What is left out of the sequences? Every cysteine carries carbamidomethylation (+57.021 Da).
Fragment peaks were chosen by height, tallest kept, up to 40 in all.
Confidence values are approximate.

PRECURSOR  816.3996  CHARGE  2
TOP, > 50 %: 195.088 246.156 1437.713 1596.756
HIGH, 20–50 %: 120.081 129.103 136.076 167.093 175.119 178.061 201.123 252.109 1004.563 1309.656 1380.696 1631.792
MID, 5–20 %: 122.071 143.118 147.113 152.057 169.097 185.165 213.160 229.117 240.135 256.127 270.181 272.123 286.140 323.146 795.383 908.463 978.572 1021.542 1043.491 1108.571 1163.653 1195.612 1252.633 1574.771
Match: GHGAGGSSILTFWDAR [firm]
Modified residues: none
Monoisotopic mass: 1630.7852 Da
Error: -0.3 ppm
Explained intensity: 60%
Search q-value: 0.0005
Observed mass: 1630.785 Da
Order not fixed by the main ion series: T11-D14
Interpreted peaks:
- 175.119: y_1
- 246.156: y_2
- 795.383: y_6
- 908.463: y_7
- 1021.542: y_8
- 1108.571: y_9
- 1195.612: y_10
- 1252.633: y_11
- 1309.656: y_12
- 1380.696: y_13
- 1437.713: y_14
- 1574.771: y_15
- 195.088: b_2
- 252.109: b_3
- 323.146: b_4
- 167.093: a_2
- 1631.792: precursor
- 201.123: internal-SI
- 120.081: immonium F

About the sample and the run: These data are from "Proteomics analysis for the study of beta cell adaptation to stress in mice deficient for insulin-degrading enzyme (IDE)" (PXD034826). Species of origin: Mus musculus. The enzyme used for digestion was trypsin. Mass spectrometer: timsTOF. Peaks come from MaxQuant's processed lists, in which most multiply charged fragments are given as 1+.